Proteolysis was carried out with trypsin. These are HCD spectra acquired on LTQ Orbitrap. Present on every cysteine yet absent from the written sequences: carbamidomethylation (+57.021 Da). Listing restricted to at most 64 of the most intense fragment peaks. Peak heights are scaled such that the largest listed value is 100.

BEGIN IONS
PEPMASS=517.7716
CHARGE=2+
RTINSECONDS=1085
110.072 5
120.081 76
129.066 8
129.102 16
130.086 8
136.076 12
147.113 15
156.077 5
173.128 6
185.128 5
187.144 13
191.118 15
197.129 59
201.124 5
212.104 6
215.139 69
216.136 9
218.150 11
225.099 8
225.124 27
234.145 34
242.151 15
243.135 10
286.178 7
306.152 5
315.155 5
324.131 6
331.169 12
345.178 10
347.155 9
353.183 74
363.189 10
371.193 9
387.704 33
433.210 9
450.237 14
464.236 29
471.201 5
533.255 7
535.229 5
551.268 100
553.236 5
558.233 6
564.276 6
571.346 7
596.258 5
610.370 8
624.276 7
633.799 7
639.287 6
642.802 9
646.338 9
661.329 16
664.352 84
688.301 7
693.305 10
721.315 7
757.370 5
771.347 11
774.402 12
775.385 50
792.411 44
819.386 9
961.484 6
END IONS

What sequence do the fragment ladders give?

The precursor has m/z 517.7716 and charge 2+, which gives a neutral mass of 1033.529 Da.

y ladder, starting at 19.018 for water plus a proton, read from the C-terminus:
y1 147.113: +128.095 = K
y2 234.145: +87.032 = S
y3 363.189: +129.044 = E
y4 464.236: +101.047 = T
y5 551.268: +87.032 = S
y6 664.352: +113.084 = L/I
y7 792.411: +128.059 = Q
What remains between the final y ion and the whole peptide (MH+)? 242.12 = possibly E + L/I, or K + N (order not shown)

b ladder, read from the N-terminal end, beginning with a proton (1.007):
b2 243.135: +242.128 = possibly E + L/I, or K + N (order not shown)
b3 371.193: +128.058 = Q

That gives [242.128 Da]QLSTESK; these steps do not settle the rest. I and L are not distinguished.

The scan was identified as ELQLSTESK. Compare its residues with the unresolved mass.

242.128: EL, 242.127 by calculation
Peptide mass: 1033.529 Da (calculated).

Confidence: 99%
Fragment assignments: y(1)-H2O = 129.10, y(1)-NH3 = 130.09, y(1) = 147.11, internal LS-CO = 173.13, internal LS = 201.12, a(2) = 215.14, y(2)-H2O = 216.14, b(2)-H2O = 225.12, y(2) = 234.15, internal LQ = 242.15, b(2) = 243.14, y(3)-H2O = 345.18, b(3)-H2O = 353.18, y(3) = 363.19, b(3) = 371.19, y(7)-H2O++ = 387.70, y(4) = 464.24, y(5)-H2O = 533.26, y(5) = 551.27, y(6)-H2O = 646.34, y(6) = 664.35, y(7)-H2O = 774.40, y(7)-NH3 = 775.39, y(7) = 792.41